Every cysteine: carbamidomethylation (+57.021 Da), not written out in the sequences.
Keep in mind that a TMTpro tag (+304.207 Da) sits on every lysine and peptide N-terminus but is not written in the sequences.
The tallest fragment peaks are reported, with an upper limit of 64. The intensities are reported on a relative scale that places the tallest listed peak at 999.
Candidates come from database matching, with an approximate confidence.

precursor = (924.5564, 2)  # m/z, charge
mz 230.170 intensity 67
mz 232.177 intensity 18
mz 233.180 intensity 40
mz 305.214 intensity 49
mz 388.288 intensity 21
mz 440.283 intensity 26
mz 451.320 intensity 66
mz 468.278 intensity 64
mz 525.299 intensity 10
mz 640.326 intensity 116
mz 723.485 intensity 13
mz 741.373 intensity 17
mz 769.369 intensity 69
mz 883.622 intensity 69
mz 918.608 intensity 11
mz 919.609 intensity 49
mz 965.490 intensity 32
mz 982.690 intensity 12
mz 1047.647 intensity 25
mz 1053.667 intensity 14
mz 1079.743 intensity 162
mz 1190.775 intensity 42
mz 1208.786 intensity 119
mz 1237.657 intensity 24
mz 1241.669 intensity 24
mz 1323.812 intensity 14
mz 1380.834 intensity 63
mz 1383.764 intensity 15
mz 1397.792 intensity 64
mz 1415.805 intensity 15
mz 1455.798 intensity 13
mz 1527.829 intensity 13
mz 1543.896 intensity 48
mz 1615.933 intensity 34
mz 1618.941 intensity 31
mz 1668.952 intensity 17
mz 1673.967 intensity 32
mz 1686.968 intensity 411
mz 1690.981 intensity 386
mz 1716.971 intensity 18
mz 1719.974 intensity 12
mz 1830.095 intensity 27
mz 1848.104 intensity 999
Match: YGDEPVKK, near certain
Elemental formula: C66[13C]21H141N13[15N]6O23 | Calculated mass: 1847.0974 Da | Error: +0.4 ppm | Explained intensity: 59% | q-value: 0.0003 | Protein: Propionate--CoA ligase (ACSS2, A0A9F3W016) | Location: 416-423 | Neutral mass: 1847.098 Da | Order not fixed by the main ion series: none
Peak labels: intact tag 305.214; a_1 440.283; y_1 451.320; b_1 468.278; b_2 525.299; b_3 640.326; a_4 741.373; b_4 769.369; y_2 883.622; b_6 965.490; y_3 982.690; y_4 1079.743; y_5-H2O 1190.775; y_5 1208.786; y_6 1323.812; y_7 1380.834; b_7 1397.792; precursor 1848.104

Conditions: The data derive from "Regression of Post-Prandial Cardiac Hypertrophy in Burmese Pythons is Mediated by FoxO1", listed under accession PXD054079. Organism of origin: Python bivittatus. Conditions of this sample: material: heart ventricle tissue; mixed: pooled feeding timepoints (TMT multiplex). Proteolysis: trypsin. What were the spectra measured on? Q Exactive HF-X. These are deconvoluted peaks, so an ion of higher charge, the precursor included, can appear at its 1+ m/z.